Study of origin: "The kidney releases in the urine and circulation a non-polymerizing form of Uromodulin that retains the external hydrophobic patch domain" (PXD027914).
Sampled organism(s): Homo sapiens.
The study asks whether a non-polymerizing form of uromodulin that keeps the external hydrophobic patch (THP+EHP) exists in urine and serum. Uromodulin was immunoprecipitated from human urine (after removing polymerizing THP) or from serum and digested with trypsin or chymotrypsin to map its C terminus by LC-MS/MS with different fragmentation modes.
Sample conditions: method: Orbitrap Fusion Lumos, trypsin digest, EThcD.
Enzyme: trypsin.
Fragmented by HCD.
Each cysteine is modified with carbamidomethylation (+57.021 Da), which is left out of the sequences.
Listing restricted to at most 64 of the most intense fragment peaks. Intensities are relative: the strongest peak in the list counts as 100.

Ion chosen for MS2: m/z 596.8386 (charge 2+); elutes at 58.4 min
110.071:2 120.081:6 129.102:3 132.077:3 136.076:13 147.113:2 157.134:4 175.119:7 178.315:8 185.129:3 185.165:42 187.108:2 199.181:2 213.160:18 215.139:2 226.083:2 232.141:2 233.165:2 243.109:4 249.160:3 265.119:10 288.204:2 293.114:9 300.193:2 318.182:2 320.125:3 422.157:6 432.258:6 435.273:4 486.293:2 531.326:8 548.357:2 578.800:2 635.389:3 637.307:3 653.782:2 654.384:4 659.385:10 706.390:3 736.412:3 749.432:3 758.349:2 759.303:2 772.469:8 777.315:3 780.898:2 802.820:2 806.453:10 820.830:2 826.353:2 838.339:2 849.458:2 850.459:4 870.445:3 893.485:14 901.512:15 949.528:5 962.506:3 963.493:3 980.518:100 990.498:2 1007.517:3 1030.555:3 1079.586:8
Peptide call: IVSSGNSLFLR [near certain, 99%]
Modified residues: none
Formula: C53H89N15O16
Monoisotopic mass: 1191.6612 Da
Intensity explained: 57%
Bonds covered: 10 of 10
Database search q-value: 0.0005
Protein: Cubilin (CUBN, O60494)
Protein positions: 1590-1600
Species: Homo sapiens
Precursor neutral mass: 1191.663 Da
Peptide ends: one end was not made by the enzyme
Residues whose order the peaks leave open: none
Peaks accounted for:
ion	m/z
imm(F)	120.081
y1	175.119
a2	185.165
VS internal	187.108
b2	213.160
y2	288.204
b3	300.193
y3	435.273
y4-17	531.326
y4	548.357
y5	635.389
y6	749.432
y7	806.453
y8	893.485
y9-18	962.506
y9-17	963.493
y9	980.518
y10	1079.586